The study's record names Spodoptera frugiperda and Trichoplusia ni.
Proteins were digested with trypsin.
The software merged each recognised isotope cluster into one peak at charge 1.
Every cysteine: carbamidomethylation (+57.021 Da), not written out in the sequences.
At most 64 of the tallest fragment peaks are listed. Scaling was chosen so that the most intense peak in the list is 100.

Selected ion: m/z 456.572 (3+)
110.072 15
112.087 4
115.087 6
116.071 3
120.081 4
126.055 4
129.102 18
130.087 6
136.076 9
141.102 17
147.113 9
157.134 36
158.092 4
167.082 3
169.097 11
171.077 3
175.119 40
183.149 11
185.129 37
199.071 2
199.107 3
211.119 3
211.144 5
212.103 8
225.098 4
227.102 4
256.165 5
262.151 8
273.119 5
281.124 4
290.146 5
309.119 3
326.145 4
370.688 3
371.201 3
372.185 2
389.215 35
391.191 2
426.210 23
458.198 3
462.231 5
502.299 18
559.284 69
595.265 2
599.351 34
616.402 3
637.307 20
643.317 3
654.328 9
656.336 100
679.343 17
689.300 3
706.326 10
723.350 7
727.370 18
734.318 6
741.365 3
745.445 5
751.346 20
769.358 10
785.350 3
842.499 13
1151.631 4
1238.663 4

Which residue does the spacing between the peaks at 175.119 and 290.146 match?
Measured gap 115.027 versus residue mass 115.027: a match to aspartate (D).

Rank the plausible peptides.
ESARPNNPIVDR
Probability correct: 0.99
Other contenders: none

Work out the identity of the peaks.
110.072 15 n/a
112.087 4 imm(R-NH3)
115.087 6 n/a
116.071 3 n/a
120.081 4 n/a
126.055 4 n/a
129.102 18 n/a
130.087 6 n/a
136.076 9 n/a
141.102 17 n/a
147.113 9 n/a
157.134 36 n/a
158.092 4 y1-NH3
167.082 3 n/a
169.097 11 n/a
171.077 3 n/a
175.119 40 y1
183.149 11 n/a
185.129 37 n/a
199.071 2 b2-H2O
199.107 3 n/a
211.119 3 n/a
211.144 5 n/a
212.103 8 n/a
225.098 4 n/a
227.102 4 n/a
256.165 5 n/a
262.151 8 n/a
273.119 5 y2-NH3
281.124 4 n/a
290.146 5 y2
309.119 3 n/a
326.145 4 internal-PNN
370.688 3 n/a
371.201 3 y3-H2O
372.185 2 y3-NH3
389.215 35 y3
391.191 2 n/a
426.210 23 b4-H2O
458.198 3 n/a
462.231 5 n/a
502.299 18 y4
559.284 69 n/a
595.265 2 n/a
599.351 34 y5
616.402 3 n/a
637.307 20 b6-H2O
643.317 3 n/a
654.328 9 n/a
656.336 100 n/a
679.343 17 n/a
689.300 3 n/a
706.326 10 n/a
723.350 7 n/a
727.370 18 n/a
734.318 6 n/a
741.365 3 a7
745.445 5 n/a
751.346 20 b7-H2O
769.358 10 b7
785.350 3 n/a
842.499 13 n/a
1151.631 4 y10
1238.663 4 y11

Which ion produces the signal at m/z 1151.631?
The m/z 1151.631 peak is y10, meaning the last 10 residues (ARPNNPIVDR), charge 1+.